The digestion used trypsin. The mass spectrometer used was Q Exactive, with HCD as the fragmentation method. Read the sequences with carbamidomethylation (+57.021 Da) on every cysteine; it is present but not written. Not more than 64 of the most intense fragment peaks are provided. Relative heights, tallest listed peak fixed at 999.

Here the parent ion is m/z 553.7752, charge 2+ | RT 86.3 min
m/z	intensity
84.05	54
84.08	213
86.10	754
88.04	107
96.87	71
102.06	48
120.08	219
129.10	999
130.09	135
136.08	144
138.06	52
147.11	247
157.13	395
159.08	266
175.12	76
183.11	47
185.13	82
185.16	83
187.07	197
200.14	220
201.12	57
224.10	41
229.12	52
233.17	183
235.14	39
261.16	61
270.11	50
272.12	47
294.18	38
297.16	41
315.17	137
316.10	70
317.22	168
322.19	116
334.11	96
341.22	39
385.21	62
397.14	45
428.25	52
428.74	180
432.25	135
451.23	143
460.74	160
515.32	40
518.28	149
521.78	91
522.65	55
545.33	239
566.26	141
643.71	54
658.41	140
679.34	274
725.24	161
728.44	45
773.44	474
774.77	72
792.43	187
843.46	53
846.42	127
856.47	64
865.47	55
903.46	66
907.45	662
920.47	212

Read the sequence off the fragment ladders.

The neutral mass is 1105.536 Da for the 2+ precursor at m/z 553.7752.

The y ions, taken from the C-terminus, build up from water plus a proton (19.018):
y1 147.11: +128.09 = K
y3 317.22: +170.11 = perhaps A + V, or G + L/I (order unknown)
y4 432.25: +115.03 = D
y5 545.33: +113.08 = L/I
y6 658.41: +113.08 = L/I
y7 773.44: +115.03 = perhaps D
y8 920.47: +147.03 = M(+15.99)
The last y ion falls 186.07 short of MH+, which corresponds to perhaps W, or A + D, or E + G (order unknown)

b ions: N-terminus first, starting mass one proton (1.007):
b 187.07: +186.06 = perhaps W, or A + D, or E + G (order unknown)
b 334.11: +147.04 = M(+15.99)

From these steps alone: <186.06>M(ox)<115.03>LLD<170.11>K. Mass does not tell L from I, so L stands for either.

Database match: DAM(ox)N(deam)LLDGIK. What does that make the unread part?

186.06 = DA (calculated 186.064)
115.03 = N(deam) (calculated 115.027)
170.11 = GI (calculated 170.106)
Total: 1105.533 Da calculated, 1105.536 Da from the precursor.

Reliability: confident
Peaks accounted for:
* 147.11 = y1+
* 317.22 = y3+
* 432.25 = y4+
* 545.33 = y5+
* 658.41 = y6+
* 773.44 = y7+
* 920.47 = y8+
* 460.74 = y8++
* 187.07 = b2+
* 334.11 = b3+
* 129.10 = y1-H2O+
* 130.09 = y1-NH3+
* 856.47 = y8-CH4SO+
* 428.74 = y8-CH4SO++
* 270.11 = b3-CH4SO+
* 316.10 = b3-H2O+
* 88.04 = a1+
* 159.08 = a2+
* 521.78 = p-CH4SO++
* 84.08 = K-NH3 immonium
* 86.10 = L/I immonium